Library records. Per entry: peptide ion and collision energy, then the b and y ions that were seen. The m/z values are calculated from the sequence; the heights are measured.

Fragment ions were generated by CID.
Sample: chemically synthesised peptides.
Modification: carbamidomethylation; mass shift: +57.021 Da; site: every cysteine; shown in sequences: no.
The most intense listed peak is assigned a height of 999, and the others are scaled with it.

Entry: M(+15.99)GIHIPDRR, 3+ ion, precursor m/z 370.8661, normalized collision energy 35
166.1137	999	y2++
175.1190	109	y1
205.0641	83	b2
228.1072	5	b4++
272.1535	354	y4++
284.6492	19	b5++
318.1482	207	b3
328.6956	263	y5++
331.2201	74	y2
390.6891	2	b7++
397.2250	947	y6++
446.2470	18	y3
453.7670	287	y7++
455.2071	109	b4
468.7396	79	b8++
482.2778	838	y8++
543.2997	118	y4
568.2912	92	b5
656.3839	8	y5
665.3439	2	b6
780.3709	205	b7
793.4427	1	y6

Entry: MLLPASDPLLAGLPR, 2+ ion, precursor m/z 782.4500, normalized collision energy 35
245.1318	26	b2
272.1717	24	y2
358.2159	55	b3
370.2449	1	y7++
385.2558	8	y3
418.7713	1	y8++
442.2773	42	y4
455.2686	3	b4
476.2847	1	y9++
513.3143	40	y5
519.8007	1	y10++
526.3058	9	b5
555.3193	1	y11++
603.8457	999	y12++
613.3378	16	b6
626.3984	11	y6
660.3877	293	y13++
716.9297	4	y14++
728.3647	44	b7
739.4825	3	y7
825.4175	1	b8
836.5353	145	y8
938.5016	6	b9
951.5622	47	y9
1038.5942	57	y10
1051.5856	26	b10
1109.6313	19	y11
1122.6228	30	b11
1179.6442	8	b12
1206.6841	391	y12
1292.7283	37	b13
1319.7682	13	y13
1389.7810	1	b14
1432.8522	1	y14

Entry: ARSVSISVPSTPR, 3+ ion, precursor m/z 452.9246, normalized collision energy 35
158.0924	1	b3++
175.1190	6	y1
187.1133	8	y3++
228.1455	2	b2
251.1426	3	b5++
272.1717	7	y2
279.1557	579	y5++
307.6847	5	b6++
315.1775	2	b3
328.6899	39	y6++
351.2007	25	b7++
372.2060	11	y7++
373.2194	22	y3
400.7349	604	b8++
414.2459	6	b4
428.7480	27	y8++
460.2514	22	y4
472.2640	1	y9++
492.7773	10	b10++
501.2780	5	b5
521.7982	8	y10++
543.3011	5	b11++
557.3042	999	y5
565.3142	7	y11++
591.8275	4	b12++
614.3621	33	b6
643.3647	6	y12++
656.3726	9	y6
701.3940	40	b7
743.4046	5	y7
800.4625	252	b8
856.4887	1	y8
897.5153	1	b9

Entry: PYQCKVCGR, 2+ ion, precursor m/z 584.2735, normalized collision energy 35
175.1190	14	y1
232.1404	80	y2
261.1234	238	b2
310.1709	9	y5++
389.1819	278	b3
390.1862	73	y6++
392.1711	507	y3
454.2155	185	y7++
468.7069	4	b7++
491.2395	600	y4
497.2177	3	b8++
535.7471	977	y8++
549.2126	127	b4
619.3344	367	y5
677.3076	166	b5
776.3760	144	b6
779.3651	999	y6
907.4236	694	y7
936.4066	63	b7
993.4281	34	b8
1070.4869	95	y8